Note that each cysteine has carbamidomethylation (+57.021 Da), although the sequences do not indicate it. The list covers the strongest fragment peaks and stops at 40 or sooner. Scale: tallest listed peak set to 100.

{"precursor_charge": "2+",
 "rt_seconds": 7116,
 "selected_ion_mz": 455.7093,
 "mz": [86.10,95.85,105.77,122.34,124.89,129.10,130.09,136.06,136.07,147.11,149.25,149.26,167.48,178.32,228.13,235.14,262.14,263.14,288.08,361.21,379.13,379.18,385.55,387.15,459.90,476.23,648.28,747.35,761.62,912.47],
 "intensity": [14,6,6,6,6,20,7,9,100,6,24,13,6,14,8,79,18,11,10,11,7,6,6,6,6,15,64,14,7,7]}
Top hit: YVGDDVDK, confident
Modified residues: none
Calculated monoisotopic mass: 909.4080 Da
Precursor mass error: -4.3 ppm
Matched intensity: 70%
Bond coverage: 6 of 7
Interpreted peaks: 136.07 [imm. Y] | 235.14 [a2] | 648.28 [y6] | 129.10 [y1-H2O] | 262.14 [y2] | 476.23 [y4] | 747.35 [y7] | 361.21 [y3] | 263.14 [b2] | 288.08 [internal GDD] | 130.09 [y1-NH3] | 147.11 [y1]

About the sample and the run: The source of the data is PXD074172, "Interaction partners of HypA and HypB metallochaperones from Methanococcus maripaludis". Sample origin: Methanococcus maripaludis. Sample details: material: Strep-Tactin affinity-purified protein complexes. The proteins had been digested by trypsin. Analysis was carried out on Orbitrap Fusion Lumos.